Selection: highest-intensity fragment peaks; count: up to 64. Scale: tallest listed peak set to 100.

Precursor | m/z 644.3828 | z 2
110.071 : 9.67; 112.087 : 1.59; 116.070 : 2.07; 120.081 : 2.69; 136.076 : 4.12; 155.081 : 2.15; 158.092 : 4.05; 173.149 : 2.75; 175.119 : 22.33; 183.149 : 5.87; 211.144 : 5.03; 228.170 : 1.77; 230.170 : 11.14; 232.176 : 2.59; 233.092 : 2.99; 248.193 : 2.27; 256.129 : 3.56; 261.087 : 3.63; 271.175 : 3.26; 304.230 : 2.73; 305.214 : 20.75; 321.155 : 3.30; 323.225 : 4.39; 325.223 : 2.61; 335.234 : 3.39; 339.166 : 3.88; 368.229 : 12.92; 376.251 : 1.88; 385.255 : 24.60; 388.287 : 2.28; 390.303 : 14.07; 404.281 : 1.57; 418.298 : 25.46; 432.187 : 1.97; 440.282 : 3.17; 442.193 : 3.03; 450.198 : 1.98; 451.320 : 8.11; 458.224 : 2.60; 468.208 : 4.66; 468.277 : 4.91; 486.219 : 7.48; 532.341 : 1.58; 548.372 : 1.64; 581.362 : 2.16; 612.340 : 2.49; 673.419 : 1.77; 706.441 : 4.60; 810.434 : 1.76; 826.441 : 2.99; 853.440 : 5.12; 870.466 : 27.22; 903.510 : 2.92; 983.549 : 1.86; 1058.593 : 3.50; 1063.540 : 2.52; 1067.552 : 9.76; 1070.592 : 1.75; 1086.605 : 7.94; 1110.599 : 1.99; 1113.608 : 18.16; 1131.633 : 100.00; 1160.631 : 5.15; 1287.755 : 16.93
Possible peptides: {"[TMTpro]-LPGTTEPLR": "99%"}
Formula: C51[13C]7H99N13[15N]2O17
Matched intensity: 41%
Bonds covered: 4 of 8
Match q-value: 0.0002
From protein: Protein KTI12 homolog (Kti12, Q9D1R2)
Neutral mass: 1286.751 Da
Marked peaks:
- y8, 870.47
- b1, 418.30
- y3, 385.26
- y1, 175.12
- intact tag, 305.21
- parent, 1287.76
- a1, 390.30
- y3-NH3, 368.23
- int(PGTTE), 486.22
- y8-NH3, 853.44
- y1-NH3, 158.09
- int(PGT), 256.13
- y2-NH3, 271.18
- b6, 903.51
- b4, 673.42
- immonium R-NH3, 112.09

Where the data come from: Sample origin: Mus musculus. Conditions of this sample: material: chondrocytes; extract: total protein (unenriched); fraction: 05. The digestion used trypsin. MS instrument: Orbitrap Fusion Lumos.